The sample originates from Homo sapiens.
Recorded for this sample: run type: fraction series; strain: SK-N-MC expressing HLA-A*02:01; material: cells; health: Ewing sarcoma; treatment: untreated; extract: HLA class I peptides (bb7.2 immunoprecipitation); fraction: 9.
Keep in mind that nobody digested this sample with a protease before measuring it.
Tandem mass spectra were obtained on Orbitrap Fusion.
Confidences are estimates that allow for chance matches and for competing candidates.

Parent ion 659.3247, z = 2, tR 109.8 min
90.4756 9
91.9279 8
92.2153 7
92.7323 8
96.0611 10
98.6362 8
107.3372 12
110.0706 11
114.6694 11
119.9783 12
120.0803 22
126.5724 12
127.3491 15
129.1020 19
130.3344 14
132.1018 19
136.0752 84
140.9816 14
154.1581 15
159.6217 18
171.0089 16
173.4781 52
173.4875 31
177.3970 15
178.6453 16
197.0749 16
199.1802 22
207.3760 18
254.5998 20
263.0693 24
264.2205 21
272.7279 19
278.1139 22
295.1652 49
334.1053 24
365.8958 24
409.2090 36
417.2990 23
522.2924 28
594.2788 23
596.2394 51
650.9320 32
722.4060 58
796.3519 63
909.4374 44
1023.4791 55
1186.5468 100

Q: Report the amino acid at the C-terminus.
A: L/I, that is, leucine or isoleucine.

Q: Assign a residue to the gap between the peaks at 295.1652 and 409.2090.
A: The step is 114.0438; asparagine (N) has residue mass 114.0429 and matches it.

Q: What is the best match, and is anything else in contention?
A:
* AM[+15.9949]DYVSIINYL: very high, 99%

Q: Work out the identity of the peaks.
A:
132.1018: y1 +L
295.1652: y2 +Y
409.2090: y3 +N
522.2924: y4 +I
722.4060: y6 +SI
334.1053: b3 +AM[+15.9949]D
596.2394: b5 +YV
796.3519: b7 +SI
909.4374: b8 +I
1023.4791: b9 +N
1186.5468: b10 +Y
263.0693: int(M[+15.9949]D)
278.1139: int(NY)
136.0752: Imm-Y